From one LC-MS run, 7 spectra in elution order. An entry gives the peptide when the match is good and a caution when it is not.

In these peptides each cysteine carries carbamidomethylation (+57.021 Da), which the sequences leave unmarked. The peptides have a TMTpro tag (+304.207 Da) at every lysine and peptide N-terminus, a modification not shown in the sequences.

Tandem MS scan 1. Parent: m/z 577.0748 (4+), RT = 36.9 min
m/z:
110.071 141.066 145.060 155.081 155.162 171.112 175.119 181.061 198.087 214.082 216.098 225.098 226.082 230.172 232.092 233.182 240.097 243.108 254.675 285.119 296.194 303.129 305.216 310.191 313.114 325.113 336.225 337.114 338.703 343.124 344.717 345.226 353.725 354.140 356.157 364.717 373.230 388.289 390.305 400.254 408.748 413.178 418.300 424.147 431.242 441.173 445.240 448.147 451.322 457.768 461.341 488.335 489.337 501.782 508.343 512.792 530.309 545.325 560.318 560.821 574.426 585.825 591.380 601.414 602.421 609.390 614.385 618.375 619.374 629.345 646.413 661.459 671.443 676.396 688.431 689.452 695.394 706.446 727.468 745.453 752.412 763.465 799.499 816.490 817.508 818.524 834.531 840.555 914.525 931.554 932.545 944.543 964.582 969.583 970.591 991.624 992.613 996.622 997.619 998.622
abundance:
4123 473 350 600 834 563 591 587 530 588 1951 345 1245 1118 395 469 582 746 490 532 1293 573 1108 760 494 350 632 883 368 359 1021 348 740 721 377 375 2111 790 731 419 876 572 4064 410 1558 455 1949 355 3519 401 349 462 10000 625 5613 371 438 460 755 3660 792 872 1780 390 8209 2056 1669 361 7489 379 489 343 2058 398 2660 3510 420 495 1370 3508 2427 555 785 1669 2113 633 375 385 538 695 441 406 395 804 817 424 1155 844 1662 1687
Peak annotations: no assignments
Top candidate: not identified
Precursor neutral mass: 2304.270 Da

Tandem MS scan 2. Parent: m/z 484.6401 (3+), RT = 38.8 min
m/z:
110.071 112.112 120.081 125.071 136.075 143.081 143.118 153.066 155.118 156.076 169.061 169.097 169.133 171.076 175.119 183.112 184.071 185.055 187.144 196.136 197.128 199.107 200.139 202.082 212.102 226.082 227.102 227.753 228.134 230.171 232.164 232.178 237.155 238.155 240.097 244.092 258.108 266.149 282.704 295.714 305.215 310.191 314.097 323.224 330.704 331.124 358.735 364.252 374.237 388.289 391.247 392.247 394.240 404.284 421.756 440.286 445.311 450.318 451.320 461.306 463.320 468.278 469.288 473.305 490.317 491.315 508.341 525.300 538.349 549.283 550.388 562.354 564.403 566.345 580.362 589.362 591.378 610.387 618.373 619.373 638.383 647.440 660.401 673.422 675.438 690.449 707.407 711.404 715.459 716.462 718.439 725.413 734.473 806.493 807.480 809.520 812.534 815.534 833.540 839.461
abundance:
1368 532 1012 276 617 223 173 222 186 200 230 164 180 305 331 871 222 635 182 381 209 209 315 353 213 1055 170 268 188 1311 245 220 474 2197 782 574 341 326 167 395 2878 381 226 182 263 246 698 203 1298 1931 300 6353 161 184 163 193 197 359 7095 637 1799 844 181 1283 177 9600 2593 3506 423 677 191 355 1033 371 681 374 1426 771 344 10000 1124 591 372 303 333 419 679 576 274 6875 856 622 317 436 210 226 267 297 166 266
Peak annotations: 143.081 (int. ST(-h2o)-CO) | 153.066 (int. ST(-h2o)-H2O) | 169.133 (int. T(-h2o)L-CO) | 171.076 (int. ST(-h2o)) | 197.128 (int. T(-h2o)L) | 200.139 (int. VQ-CO) | 228.134 (int. VQ) | 282.704 (y2(2+)) | 305.215 (tag ion) | 358.735 (y4-H2O(2+)) | 364.252 (a1) | 392.247 (b1) | 451.320 (y1) | 463.320 (a2) | 473.305 (b2-H2O) | 491.315 (b2) | 564.403 (y2) | 591.378 (a3) | 619.373 (b3) | 647.440 (y3) | 690.449 (a4) | 716.462 (y4-H2O) | 718.439 (b4) | 734.473 (y4) | 815.534 (y5-H2O) | 833.540 (y5)
Top candidate: SVQVST(-h2o)LK
Estimated confidence: 0.80
Alternatives: SVQVS(-h2o)TLK - 0.10
Source protein: Actin-related protein 2/3 complex subunit 1A (ARPC1A, Q92747)
Organism: Homo sapiens
Precursor neutral mass: 1450.898 Da

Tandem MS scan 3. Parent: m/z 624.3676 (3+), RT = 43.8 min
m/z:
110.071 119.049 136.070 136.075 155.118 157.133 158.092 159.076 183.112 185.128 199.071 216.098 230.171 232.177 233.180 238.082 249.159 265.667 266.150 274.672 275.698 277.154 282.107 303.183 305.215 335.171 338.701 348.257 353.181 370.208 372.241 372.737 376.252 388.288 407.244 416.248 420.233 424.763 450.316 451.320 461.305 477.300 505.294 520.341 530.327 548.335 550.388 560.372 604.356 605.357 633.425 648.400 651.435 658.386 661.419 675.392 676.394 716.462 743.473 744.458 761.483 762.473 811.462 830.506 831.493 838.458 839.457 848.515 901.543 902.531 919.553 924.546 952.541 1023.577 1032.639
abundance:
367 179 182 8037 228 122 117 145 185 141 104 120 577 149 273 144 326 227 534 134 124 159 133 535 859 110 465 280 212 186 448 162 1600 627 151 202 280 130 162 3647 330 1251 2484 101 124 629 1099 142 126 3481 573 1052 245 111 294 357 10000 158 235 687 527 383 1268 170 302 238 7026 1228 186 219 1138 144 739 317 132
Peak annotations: 136.075 (imm. Y) | 155.118 (int. T(-h2o)V-CO) | 157.133 (int. IA-CO) | 159.076 (int. AS) | 183.112 (int. T(-h2o)V) | 185.128 (int. IA) | 216.098 (int. SQ) | 249.159 (int. YI-CO) | 275.698 (y2(2+)) | 277.154 (int. YI) | 305.215 (tag ion) | 348.257 (a1) | 372.241 (y4-H2O(2+)) | 376.252 (b1) | 416.248 (y5-NH3(2+)) | 424.763 (y5(2+)) | 451.320 (y1) | 477.300 (b2) | 520.341 (a3) | 530.327 (b3-H2O) | 548.335 (b3) | 550.388 (y2) | 605.357 (b4) | 633.425 (y3) | 648.400 (a5) | 658.386 (b5-H2O) | 676.394 (b5) | 743.473 (y4-H2O) | 744.458 (y4-NH3) | 761.483 (y4) | 811.462 (a6) | 830.506 (y5-H2O) | 831.493 (y5-NH3) | 839.457 (b6) | 848.515 (y5) | 901.543 (y6-H2O) | 902.531 (y6-NH3) | 919.553 (y6) | 924.546 (a7) | 952.541 (b7) | 1023.577 (b8) | 1032.639 (y7)
Top candidate: ATAGAYIASQT(-h2o)VK
Estimated confidence: 0.85
Alternatives: anything else - 0.15
Modifications: dehydration on T11
Bonds covered: 12 of 12
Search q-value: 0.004
Source protein: Proteasome subunit beta type-5 (PSMB5, P28074)
Organism: Homo sapiens
Precursor neutral mass: 1870.081 Da

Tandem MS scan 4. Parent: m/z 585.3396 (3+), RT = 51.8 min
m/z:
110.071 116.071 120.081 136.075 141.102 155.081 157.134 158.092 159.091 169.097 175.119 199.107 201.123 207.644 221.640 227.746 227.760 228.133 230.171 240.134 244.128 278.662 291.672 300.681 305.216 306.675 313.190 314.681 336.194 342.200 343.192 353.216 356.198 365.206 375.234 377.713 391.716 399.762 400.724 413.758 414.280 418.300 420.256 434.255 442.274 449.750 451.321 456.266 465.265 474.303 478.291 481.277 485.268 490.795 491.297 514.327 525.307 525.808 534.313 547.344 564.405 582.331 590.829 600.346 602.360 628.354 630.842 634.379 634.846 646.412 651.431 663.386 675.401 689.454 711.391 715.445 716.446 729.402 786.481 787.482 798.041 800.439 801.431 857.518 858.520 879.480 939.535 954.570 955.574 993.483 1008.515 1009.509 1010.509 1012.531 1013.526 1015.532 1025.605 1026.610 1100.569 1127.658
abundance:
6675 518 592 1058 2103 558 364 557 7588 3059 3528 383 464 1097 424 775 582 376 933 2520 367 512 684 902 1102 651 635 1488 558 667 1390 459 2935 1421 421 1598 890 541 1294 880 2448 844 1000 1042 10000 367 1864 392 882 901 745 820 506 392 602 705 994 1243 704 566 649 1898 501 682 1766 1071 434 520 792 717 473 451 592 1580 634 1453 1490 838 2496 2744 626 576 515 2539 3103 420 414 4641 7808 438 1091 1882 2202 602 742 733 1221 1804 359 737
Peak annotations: 110.071 (imm. H) | 141.102 (int. AP-CO) | 158.092 (y1-NH3) | 159.091 (imm. W) | 169.097 (int. AP) | 175.119 (y1) | 201.123 (int. VT) | 221.640 (b1(2+)) | 228.133 (int. QV) | 240.134 (int. APA) | 305.216 (tag ion) | 314.681 (b2(2+)) | 353.216 (int. PAAL) | 356.198 (b3-H2O(2+)) | 365.206 (b3(2+)) | 375.234 (y3) | 391.716 (b4-H2O(2+)) | 400.724 (b4(2+)) | 414.280 (a1) | 420.256 (y8-H2O(2+)) | 442.274 (b1) | 474.303 (y4) | 481.277 (int. PAALQ) | 602.360 (y5) | 628.354 (b2) | 711.391 (b3-H2O) | 715.445 (y6) | 729.402 (b3) | 786.481 (y7) | 800.439 (b4) | 857.518 (y8) | 879.480 (b5-H2O) | 954.570 (y9) | 1025.605 (y10)
Top candidate: HWTAPAALQVTVR
Estimated confidence: 0.99
Modifications: only the fixed ones
Bonds covered: 11 of 12
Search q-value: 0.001
Source protein: Pyruvate dehydrogenase E1 component subunit beta, mitochondrial (PDHB, P11177)
Organism: Homo sapiens
Precursor neutral mass: 1752.997 Da
Cleavage: one end was not made by the enzyme

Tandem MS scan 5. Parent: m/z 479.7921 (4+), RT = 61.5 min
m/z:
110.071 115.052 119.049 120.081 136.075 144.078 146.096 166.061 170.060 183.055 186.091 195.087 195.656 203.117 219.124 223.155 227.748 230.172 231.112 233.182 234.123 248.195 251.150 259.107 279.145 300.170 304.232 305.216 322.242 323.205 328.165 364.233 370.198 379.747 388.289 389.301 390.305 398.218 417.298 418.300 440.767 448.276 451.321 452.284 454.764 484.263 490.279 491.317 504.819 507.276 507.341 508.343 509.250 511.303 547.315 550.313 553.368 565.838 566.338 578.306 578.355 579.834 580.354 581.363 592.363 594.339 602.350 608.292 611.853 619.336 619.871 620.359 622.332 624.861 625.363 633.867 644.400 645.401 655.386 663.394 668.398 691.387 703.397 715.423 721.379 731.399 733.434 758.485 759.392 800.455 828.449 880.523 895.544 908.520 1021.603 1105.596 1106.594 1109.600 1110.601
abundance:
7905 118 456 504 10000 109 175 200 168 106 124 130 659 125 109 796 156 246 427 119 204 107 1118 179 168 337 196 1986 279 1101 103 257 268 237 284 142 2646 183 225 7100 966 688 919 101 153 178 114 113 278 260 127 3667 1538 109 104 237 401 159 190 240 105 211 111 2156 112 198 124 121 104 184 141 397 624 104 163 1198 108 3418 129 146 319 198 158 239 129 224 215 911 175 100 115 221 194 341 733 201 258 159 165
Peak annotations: 110.071 (imm. H) | 120.081 (imm. F) | 136.075 (imm. Y) | 195.087 (int. HG) | 203.117 (int. T(-h2o)F-CO) | 223.155 (int. LH-CO) | 231.112 (int. T(-h2o)F) | 251.150 (int. LH) | 305.216 (tag ion) | 323.205 (y3(2+)) | 328.165 (int. PT(-h2o)F) | 364.233 (int. LHL) | 379.747 (y4(2+)) | 390.305 (a1) | 398.218 (int. FLH) | 418.300 (b1) | 448.276 (y5(2+)) | 451.321 (y1) | 491.317 (y2-NH3) | 504.819 (y6(2+)) | 508.343 (y2) | 511.303 (int. FLHL) | 553.368 (a2) | 578.306 (int. PT(-h2o)FLH) | 578.355 (y7(2+)) | 579.834 (b7(2+)) | 581.363 (b2) | 619.871 (y8(2+)) | 645.401 (y3) | 668.398 (y9(2+)) | 758.485 (y4) | 880.523 (a5) | 895.544 (y5) | 908.520 (b5) | 1021.603 (b6)
Top candidate: IYPT(-h2o)FLHLHGK
Estimated confidence: 0.90
Modifications: dehydration on T4
Bonds covered: 10 of 10
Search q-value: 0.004
Source protein: FACT complex subunit SSRP1 (SSRP1, Q08945)
Organism: Homo sapiens
Precursor neutral mass: 1915.139 Da

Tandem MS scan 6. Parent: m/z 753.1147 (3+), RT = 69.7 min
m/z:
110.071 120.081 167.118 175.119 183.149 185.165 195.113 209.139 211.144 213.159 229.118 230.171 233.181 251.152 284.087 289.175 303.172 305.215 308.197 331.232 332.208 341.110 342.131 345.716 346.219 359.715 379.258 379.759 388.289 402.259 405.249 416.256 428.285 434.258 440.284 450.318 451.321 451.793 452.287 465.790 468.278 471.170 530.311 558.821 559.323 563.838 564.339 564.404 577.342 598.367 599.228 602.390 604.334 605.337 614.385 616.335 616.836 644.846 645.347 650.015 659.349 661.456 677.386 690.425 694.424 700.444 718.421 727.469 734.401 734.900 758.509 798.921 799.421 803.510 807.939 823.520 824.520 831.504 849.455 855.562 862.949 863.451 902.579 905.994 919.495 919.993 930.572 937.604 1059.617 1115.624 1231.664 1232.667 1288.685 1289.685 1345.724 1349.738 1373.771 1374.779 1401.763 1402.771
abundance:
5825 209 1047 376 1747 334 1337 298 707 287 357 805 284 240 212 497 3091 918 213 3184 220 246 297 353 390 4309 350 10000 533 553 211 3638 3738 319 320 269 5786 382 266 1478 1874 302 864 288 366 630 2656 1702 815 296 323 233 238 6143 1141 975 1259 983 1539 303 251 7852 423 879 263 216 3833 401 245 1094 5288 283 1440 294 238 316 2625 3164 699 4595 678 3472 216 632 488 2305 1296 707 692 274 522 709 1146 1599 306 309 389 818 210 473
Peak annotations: 110.071 (imm. H) | 167.118 (int. PP-CO) | 183.149 (int. IP-CO) | 185.165 (int. LV-CO) | 195.113 (int. PP) | 211.144 (int. IP) | 213.159 (int. LV) | 229.118 (int. VE) | 251.152 (int. HI) | 303.172 (b2(2+)) | 305.215 (tag ion) | 308.197 (int. IPP) | 331.232 (y3(2+)) | 359.715 (b3(2+)) | 379.759 (y4(2+)) | 405.249 (int. IPPP) | 416.256 (b4(2+)) | 428.285 (y5(2+)) | 440.284 (a1) | 451.321 (y1) | 465.790 (b5(2+)) | 468.278 (b1) | 530.311 (b6(2+)) | 558.821 (b7(2+)) | 559.323 (b7(2+) 13C) | 564.404 (y2) | 577.342 (a2) | 605.337 (b2) | 616.335 (b8(2+)) | 616.836 (b8(2+) 13C) | 644.846 (b9(2+)) | 645.347 (b9(2+) 13C) | 661.456 (y3) | 690.425 (a3) | 718.421 (b3) | 758.509 (y4) | 803.510 (a4) | 831.504 (b4) | 855.562 (y5) | 902.579 (a5) | 930.572 (b5) | 1059.617 (b6) | 1231.664 (b8) | 1232.667 (b8 13C) | 1288.685 (b9) | 1289.685 (b9 13C) | 1373.771 (a10) | 1374.779 (a10 13C) | 1401.763 (b10) | 1402.771 (b10 13C)
Top candidate: YHILVEGDGIPPPIK as its M+1 isotope
Estimated confidence: 0.99
Modifications: only the fixed ones
Bonds covered: 14 of 14
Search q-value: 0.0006
Source protein: Probable ATP-dependent RNA helicase DDX41 (DDX41, Q9UJV9)
Organism: Homo sapiens
Precursor neutral mass: 2256.322 Da (M+1 peak)

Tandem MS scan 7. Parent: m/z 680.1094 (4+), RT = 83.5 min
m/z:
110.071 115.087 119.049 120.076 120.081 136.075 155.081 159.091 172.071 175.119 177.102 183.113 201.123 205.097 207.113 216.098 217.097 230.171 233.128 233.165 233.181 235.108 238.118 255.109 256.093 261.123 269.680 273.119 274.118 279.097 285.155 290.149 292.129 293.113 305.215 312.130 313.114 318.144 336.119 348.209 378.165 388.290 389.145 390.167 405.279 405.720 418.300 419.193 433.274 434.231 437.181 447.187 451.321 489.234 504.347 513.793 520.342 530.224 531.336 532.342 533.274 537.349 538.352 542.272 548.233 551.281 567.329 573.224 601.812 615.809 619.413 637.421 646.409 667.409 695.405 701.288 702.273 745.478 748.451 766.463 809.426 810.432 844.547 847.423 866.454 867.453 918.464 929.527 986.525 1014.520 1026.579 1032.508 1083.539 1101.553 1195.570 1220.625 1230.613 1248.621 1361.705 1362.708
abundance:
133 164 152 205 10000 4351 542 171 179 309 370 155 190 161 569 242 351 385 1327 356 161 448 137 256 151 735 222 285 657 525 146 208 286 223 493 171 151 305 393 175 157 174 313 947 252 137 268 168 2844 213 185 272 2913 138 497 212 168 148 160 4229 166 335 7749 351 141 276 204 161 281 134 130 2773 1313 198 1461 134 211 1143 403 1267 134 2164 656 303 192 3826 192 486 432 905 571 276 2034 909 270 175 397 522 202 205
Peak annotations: 120.081 (imm. F) | 136.075 (imm. Y) | 155.081 (int. GP) | 172.071 (int. GN) | 177.102 (int. GF-CO) | 205.097 (int. GF) | 207.113 (int. FS-CO) | 216.098 (int. NT) | 217.097 (int. FS-H2O) | 233.128 (int. PY-CO) | 235.108 (int. FS) | 255.109 (int. GNT-H2O) | 261.123 (int. PY) | 269.680 (y2(2+)) | 273.119 (int. GNT) | 274.118 (int. GFS-H2O) | 279.097 (int. YD) | 285.155 (int. IGN) | 292.129 (int. GFS) | 293.113 (int. YE) | 305.215 (tag ion) | 318.144 (int. GPY) | 336.119 (int. YDG) | 378.165 (int. VYD) | 390.167 (int. PYE) | 405.279 (a1) | 419.193 (int. TGPY) | 433.274 (b1) | 447.187 (int. GPYE) | 451.321 (y1) | 489.234 (int. PYEV) | 504.347 (a2) | 513.793 (y6(2+)) | 520.342 (y2-H2O) | 532.342 (b2) | 538.352 (y2) | 619.413 (y3-H2O) | 637.421 (y3) | 667.409 (a3) | 695.405 (b3) | 748.451 (y4-H2O) | 766.463 (y4) | 810.432 (b4) | 867.453 (b5) | 929.527 (y5) | 986.525 (a6) | 1014.520 (b6) | 1026.579 (y6) | 1083.539 (b7-H2O) | 1101.553 (b7) | 1220.625 (a8) | 1230.613 (b8-H2O) | 1248.621 (b8) | 1361.705 (b9) | 1362.708 (b9 13C)
Top candidate: QVYDGFSFIGNTGPYEVSK as its M+1 isotope
Estimated confidence: 0.98
Modifications: only the fixed ones
Bonds covered: 15 of 18
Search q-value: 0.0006
Source protein: Translin-associated protein X (TSNAX, Q99598)
Organism: Homo sapiens
Precursor neutral mass: 2716.408 Da (M+1 peak)

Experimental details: Organism: Homo sapiens. The sample: material: cells. Cleaved with trypsin. For these spectra the fragmentation method was HCD.